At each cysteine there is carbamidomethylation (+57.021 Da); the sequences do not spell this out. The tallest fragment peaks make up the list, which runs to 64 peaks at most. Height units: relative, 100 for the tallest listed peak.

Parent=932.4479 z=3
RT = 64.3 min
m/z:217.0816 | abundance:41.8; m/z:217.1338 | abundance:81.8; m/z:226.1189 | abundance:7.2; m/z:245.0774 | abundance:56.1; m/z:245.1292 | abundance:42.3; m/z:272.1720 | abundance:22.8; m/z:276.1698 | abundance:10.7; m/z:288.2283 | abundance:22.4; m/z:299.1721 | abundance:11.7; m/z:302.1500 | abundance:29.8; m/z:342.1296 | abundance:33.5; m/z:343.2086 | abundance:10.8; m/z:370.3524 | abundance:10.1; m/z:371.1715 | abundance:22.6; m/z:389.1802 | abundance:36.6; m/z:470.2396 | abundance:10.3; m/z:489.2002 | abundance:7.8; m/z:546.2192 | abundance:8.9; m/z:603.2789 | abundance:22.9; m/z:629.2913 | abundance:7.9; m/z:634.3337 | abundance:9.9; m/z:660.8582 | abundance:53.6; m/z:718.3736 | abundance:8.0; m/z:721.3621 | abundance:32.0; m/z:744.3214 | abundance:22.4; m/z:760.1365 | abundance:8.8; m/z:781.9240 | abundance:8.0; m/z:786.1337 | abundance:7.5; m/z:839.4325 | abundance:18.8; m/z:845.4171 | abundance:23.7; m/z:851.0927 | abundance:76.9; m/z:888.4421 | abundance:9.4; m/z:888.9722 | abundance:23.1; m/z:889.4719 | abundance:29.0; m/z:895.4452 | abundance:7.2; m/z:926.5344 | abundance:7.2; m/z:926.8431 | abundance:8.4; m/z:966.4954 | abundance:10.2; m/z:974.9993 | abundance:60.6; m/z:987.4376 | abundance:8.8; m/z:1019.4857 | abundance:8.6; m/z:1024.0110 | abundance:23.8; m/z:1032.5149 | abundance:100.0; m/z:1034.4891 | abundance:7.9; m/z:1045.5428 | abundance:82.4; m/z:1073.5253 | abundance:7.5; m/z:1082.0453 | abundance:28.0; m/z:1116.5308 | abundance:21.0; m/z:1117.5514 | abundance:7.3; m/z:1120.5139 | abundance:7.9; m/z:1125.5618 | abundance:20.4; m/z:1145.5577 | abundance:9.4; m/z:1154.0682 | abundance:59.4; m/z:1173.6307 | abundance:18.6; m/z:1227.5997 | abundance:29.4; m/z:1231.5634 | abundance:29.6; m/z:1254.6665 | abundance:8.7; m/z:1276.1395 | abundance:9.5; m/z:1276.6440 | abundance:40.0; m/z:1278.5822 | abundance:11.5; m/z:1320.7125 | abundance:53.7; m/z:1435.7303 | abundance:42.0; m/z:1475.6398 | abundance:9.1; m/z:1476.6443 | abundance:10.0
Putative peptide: DEPFGSVDGDVNKN(deam)FKNPLSYQAPR - 95%
Modified residues: deamidation on N14
Share of listed intensity explained: 78%
Cleavages seen: 17 of 24
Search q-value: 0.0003
Observed mass: 2794.322 Da
Residues whose order the peaks leave open: D1-E2, G9-D10, N12-K13, N17-L19, Y21-Q22, P24-R25
Peaks accounted for: 1032.5149 [y_18 2+], 1045.5428 [y_9], 217.1338 [int. PF-CO], 851.0927 [y_23 3+], 974.9993 [y_17 2+], 1154.0682 [y_21 2+], 245.0774 [b_2], 1320.7125 [y_11], 660.8582 [y_11 2+], 245.1292 [int. PF], 1435.7303 [y_12], 217.0816 [a_2], 389.1802 [int. PFGS], 342.1296 [b_3], 721.3621 [y_6], 302.1500 [int. PFG], 1227.5997 [y_22 2+], 889.4719 [y_15 2+ isotope], 1082.0453 [y_19 2+], 1024.0110 [y_18-NH3 2+], 888.9722 [y_15 2+], 603.2789 [int. PFGSVD], 272.1720 [y_2], 1125.5618 [y_20 2+], 839.4325 [y_14 2+], 1173.6307 [y_10], 343.2086 [y_3], 276.1698 [int. FK], 966.4954 [y_17-NH3 2+], 1476.6443 [b_14 isotope], 634.3337 [y_5], 1276.1395 [y_23 2+], 1145.5577 [y_21-NH3 2+], 1475.6398 [b_14], 546.2192 [b_5], 718.3736 [y_12 2+], 489.2002 [b_4], 1073.5253 [y_19-NH3 2+]

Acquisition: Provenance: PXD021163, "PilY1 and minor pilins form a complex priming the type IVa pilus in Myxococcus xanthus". Sample: Myxococcus xanthus DK 1622. Recorded for this sample: strain: DK1622 derivative. Digest: trypsin. The measurements were made on Q Exactive.